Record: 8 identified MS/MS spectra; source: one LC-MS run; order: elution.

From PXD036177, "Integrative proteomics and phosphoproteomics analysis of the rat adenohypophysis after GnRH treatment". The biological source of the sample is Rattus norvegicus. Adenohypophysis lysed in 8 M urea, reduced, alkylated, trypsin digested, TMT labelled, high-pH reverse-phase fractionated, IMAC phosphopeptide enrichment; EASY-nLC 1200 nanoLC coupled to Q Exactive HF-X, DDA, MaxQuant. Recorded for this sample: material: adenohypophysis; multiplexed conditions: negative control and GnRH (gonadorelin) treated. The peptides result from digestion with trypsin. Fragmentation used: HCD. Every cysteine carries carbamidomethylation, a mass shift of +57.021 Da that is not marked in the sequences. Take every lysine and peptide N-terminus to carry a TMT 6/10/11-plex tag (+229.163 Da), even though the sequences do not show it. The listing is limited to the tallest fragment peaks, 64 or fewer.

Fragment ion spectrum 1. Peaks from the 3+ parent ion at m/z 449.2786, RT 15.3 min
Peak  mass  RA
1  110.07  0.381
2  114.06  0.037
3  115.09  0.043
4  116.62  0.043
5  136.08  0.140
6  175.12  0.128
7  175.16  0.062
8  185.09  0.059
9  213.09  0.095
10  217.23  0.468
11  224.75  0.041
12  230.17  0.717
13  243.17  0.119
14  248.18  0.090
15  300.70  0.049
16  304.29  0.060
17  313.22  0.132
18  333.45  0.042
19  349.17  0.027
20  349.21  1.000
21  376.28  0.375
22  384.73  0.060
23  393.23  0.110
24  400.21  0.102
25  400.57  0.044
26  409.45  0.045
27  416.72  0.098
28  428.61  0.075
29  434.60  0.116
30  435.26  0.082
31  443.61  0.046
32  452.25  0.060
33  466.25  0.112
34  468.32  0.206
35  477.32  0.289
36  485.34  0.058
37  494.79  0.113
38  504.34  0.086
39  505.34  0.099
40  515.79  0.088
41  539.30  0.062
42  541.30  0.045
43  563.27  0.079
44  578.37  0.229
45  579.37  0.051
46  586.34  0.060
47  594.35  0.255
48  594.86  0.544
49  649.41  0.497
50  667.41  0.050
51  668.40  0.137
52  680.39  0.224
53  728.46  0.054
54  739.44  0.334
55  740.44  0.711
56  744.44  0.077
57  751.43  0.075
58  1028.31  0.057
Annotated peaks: 376.28 is y1 +K, 477.32 is y2 +T, 578.37 is y3 +T, 649.41 is y4 +A, 485.34 is b2 +VR, 243.17 is b2++, 349.21 is b4++ +PD, 384.73 is b5++ +A, 435.26 is b6++ +T, 468.32 is b2-NH3, 680.39 is b4-NH3, 751.43 is b5-NH3, 443.61 is p-NH3+++, 230.17 is tag ion
Ranking:
1) VRPDATTK	firm

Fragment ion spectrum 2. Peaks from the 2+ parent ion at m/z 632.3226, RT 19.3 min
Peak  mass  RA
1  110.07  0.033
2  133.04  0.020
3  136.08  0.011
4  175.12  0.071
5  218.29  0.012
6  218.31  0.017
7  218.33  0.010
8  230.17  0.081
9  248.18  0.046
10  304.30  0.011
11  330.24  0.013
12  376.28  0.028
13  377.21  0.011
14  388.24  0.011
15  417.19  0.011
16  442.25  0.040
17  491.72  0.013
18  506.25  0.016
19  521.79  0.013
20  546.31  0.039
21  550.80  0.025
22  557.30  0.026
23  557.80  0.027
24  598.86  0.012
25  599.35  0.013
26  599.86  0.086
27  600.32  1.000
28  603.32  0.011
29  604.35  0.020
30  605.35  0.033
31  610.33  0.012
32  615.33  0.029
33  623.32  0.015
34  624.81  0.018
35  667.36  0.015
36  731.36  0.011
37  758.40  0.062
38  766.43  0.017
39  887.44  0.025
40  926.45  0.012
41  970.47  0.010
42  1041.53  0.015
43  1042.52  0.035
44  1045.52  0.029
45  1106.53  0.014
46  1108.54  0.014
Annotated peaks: 175.12 is y1 +R, 758.40 is y6, 887.44 is y7 +E, 377.21 is b1 +M[Oxidation], 506.25 is b2 +E, 731.36 is b4 +PQ, 417.19 is y3-NH3, 442.25 is b2-CH4SO, 667.36 is b4-CH4SO, 766.43 is b5-CH4SO, 600.32 is p-CH4SO++, 623.32 is p-H2O++, 133.04 is immonium C(cam), 230.17 is tag ion
Ranking:
1) M[Oxidation]EPQVCVR	good

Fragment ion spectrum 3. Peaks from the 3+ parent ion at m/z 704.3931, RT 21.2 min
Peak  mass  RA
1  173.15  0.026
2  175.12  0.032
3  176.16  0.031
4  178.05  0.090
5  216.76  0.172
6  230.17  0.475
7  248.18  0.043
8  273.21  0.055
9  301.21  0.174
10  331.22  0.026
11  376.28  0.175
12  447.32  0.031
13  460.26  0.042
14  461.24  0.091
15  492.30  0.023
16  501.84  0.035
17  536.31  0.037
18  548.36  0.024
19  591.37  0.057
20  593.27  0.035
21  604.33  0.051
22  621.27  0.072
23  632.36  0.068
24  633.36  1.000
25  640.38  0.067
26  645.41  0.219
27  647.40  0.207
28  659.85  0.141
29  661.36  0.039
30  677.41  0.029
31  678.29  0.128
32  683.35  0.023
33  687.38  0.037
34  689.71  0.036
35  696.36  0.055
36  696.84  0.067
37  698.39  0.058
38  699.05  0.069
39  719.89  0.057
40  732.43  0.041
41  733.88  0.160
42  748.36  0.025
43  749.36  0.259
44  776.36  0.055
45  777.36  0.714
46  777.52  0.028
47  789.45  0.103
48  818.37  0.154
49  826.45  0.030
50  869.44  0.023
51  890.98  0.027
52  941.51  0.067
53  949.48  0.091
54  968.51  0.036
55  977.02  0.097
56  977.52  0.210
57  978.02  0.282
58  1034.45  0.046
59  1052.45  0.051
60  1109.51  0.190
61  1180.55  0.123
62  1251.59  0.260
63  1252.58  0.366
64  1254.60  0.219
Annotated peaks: 376.28 is y1 +K, 447.32 is y2 +A, 548.36 is y3 +T, 645.41 is y4 +P, 501.84 is y5++ +K, 647.40 is y7++ +YQ, 826.45 is y10++ +QDD, 890.98 is y11++ +E, 331.22 is b1 +T, 460.26 is b2 +E, 818.37 is b5 +QDD, 1109.51 is b7 +YQ, 733.88 is b8++ +K, 698.39 is p-H2O+++, 230.17 is tag ion
Ranking:
1) TEQDDYQKPTAK	firm
Probable co-eluting peptide: ACCGVPCK/2 at m/z 705.36, with 461.24 is b2, 536.31 is y2, 621.27 is b3, 633.36 is y3, 678.29 is b4, 732.43 is y4, 777.36 is b5, 789.45 is y5, 949.48 is y6, 1034.45 is b7

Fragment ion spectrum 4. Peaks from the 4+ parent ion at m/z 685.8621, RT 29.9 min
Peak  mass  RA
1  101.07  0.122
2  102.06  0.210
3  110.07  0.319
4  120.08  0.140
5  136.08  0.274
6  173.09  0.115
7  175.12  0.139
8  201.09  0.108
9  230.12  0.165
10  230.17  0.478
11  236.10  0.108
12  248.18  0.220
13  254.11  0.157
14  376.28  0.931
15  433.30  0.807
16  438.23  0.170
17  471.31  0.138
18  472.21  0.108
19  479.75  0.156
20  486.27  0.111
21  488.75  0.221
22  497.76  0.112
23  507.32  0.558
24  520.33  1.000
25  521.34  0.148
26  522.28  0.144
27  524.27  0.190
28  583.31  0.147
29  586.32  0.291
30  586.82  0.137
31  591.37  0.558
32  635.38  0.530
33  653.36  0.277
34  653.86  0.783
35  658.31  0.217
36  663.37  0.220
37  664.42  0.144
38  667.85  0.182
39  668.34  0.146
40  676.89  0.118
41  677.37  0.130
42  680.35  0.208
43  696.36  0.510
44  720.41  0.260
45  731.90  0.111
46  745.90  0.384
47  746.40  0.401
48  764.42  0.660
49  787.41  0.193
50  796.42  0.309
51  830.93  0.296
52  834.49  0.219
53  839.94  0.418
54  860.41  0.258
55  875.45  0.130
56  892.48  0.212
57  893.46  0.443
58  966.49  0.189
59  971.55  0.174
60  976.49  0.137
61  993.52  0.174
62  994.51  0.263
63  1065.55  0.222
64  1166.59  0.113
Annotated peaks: 376.28 is y1 +K, 433.30 is y2 +G, 520.33 is y3 +S, 591.37 is y4 +A, 720.41 is y5 +E, 522.28 is b7++, 586.32 is b8++ +Q, 667.85 is b9++ +Y, 696.36 is b10++ +G, 745.90 is b11++ +V, 796.42 is b12++ +T, 839.94 is b13++ +S, 787.41 is b12-H2O++, 830.93 is b13-H2O++, 966.49 is b16-H2O++, 472.21 is int. PSSAE, 101.07 is immonium Q, 102.06 is immonium E, 136.08 is immonium Y, 230.17 is tag ion, 746.40 is b11++ 13C
Ranking:
1) RQDSDLVQYGVTSPSSAEASGK	firm
Probable co-eluting peptide: AFTNTETATQEQMK/3 at m/z 686.69, with 507.32 is y2, 635.38 is y3, 663.37 is b4, 764.42 is b5, 892.48 is y5, 893.46 is b6, 993.52 is y6, 994.51 is b7, 1065.55 is b8, 1166.59 is b9

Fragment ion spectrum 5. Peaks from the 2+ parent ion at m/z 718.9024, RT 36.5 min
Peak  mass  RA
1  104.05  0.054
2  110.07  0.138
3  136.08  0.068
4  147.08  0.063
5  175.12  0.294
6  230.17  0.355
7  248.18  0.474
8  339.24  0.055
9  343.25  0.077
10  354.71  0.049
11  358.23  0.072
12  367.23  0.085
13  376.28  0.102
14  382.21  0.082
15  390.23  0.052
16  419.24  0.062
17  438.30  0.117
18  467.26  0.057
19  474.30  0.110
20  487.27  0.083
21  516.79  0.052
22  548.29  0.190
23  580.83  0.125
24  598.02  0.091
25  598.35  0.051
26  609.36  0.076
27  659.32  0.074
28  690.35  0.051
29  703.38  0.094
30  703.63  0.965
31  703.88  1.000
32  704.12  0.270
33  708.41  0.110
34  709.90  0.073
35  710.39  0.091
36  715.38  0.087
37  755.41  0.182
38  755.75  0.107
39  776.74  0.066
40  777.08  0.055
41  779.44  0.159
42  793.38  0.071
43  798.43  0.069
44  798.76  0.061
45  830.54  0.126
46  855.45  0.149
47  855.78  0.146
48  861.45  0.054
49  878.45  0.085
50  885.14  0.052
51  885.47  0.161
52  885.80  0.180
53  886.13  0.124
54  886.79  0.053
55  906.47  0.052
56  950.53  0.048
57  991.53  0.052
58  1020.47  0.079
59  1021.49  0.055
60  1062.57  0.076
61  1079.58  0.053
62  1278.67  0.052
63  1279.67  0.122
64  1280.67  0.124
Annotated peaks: 175.12 is y1 +R, 950.53 is y8, 1079.58 is y9 +E, 358.23 is b1 +Q, 487.27 is b2 +E, 715.38 is b4 +VE, 878.45 is b5 +Y, 991.53 is b6 +I, 1062.57 is b7 +A, 709.90 is p-H2O++, 710.39 is p-NH3++, 136.08 is immonium Y, 230.17 is tag ion
Ranking:
1) QEVEYIALSR	good

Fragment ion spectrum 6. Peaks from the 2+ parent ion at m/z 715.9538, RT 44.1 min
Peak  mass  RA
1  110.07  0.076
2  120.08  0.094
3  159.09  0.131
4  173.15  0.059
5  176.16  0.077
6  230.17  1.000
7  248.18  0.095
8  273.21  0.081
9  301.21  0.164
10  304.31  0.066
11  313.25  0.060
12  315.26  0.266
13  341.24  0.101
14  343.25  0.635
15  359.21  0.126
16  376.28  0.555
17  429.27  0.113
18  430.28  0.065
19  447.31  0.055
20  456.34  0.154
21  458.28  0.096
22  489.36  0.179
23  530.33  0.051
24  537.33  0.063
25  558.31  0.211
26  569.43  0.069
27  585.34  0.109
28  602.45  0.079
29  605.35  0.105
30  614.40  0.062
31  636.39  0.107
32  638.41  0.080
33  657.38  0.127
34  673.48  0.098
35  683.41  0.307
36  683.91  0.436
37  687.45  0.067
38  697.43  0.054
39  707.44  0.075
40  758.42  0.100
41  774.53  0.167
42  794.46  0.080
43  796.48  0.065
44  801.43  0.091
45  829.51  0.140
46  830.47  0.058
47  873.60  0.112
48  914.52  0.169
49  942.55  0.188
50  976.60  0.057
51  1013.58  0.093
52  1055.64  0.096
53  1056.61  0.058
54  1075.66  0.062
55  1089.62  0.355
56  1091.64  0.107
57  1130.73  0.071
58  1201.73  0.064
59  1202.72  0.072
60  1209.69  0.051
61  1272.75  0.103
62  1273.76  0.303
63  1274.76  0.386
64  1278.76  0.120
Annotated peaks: 376.28 is y1 +K, 489.36 is y2 +L, 602.45 is y3 +L, 673.48 is y4 +A, 774.53 is y5 +T, 873.60 is y6 +V, 301.21 is b1 +A, 429.27 is b2 +Q, 558.31 is b3 +E, 657.38 is b4 +V, 758.42 is b5 +T, 942.55 is b7 +AL, 1055.64 is b8 +L, 273.21 is a1, 707.44 is p-NH3++, 230.17 is tag ion
Ranking:
1) AQEVTALLK	firm

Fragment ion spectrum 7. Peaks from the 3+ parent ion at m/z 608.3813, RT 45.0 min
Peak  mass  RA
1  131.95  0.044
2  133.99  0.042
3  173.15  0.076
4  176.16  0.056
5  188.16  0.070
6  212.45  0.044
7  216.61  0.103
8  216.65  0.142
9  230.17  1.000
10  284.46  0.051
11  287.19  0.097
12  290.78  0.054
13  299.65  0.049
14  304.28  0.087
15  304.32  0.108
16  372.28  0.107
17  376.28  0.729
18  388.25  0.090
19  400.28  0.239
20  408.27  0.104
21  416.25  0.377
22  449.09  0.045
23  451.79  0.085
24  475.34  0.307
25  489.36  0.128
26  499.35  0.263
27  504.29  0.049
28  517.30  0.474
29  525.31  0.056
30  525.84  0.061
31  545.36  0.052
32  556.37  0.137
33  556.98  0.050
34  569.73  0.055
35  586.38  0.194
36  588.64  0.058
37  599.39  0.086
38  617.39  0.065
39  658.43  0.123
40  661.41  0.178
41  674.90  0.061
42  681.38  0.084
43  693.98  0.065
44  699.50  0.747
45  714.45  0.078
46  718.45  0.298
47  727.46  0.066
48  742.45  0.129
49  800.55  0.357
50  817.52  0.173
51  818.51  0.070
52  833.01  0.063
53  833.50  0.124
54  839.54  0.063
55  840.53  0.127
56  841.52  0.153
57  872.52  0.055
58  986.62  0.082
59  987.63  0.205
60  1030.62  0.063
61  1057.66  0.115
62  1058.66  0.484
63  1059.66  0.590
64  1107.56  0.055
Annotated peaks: 376.28 is y1 +K, 475.34 is y2 +V, 661.41 is y4 +AD, 408.27 is b3++ +LKD, 451.79 is b4++ +S, 617.39 is b7++ +FLA, 674.90 is b8++ +D, 230.17 is tag ion
Ranking:
1) LKDSFLADVK	firm

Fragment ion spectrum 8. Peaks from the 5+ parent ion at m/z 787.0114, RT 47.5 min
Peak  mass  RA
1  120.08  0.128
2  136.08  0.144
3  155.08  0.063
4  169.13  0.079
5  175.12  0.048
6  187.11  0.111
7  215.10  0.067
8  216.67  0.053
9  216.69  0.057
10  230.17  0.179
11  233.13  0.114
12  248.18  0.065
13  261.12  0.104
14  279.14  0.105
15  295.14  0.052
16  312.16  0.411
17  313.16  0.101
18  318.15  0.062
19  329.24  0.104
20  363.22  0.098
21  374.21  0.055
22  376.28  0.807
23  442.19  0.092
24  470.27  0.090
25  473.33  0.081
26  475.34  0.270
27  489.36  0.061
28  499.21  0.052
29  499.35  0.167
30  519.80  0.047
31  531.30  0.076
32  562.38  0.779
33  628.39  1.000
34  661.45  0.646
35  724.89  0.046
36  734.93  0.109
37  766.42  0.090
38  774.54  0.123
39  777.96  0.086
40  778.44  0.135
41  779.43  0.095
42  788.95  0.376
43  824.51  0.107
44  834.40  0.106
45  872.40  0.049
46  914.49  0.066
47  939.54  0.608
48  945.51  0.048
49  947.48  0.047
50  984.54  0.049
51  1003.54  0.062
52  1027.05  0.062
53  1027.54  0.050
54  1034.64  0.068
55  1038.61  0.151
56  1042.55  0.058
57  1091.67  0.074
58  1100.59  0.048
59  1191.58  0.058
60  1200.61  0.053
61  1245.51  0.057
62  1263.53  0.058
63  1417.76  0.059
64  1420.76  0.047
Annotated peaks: 376.28 is y1 +K, 475.34 is y2 +V, 562.38 is y3 +S, 661.45 is y4 +V, 774.54 is y5 +I, 1034.64 is y7 +PY, 1091.67 is y8 +G, 779.43 is y19+++, 499.35 is b3 +GLV, 628.39 is b4 +E, 824.51 is b6 +PV, 939.54 is b7 +D, 1038.61 is b8 +V, 1191.58 is b21-NH3++, 155.08 is int. GP, 187.11 is int. VS, 215.10 is int. VD, 233.13 is int. PY-CO, 261.12 is int. PY, 312.16 is int. PVD, 318.15 is int. GPY, 374.21 is int. PYI, 442.19 is int. PSQE, 499.21 is int. PSQEG, 136.08 is immonium Y, 230.17 is tag ion
Ranking:
1) GLVEPVDVVDNGDGTHTVTYTPSQEGPYIVSVK	good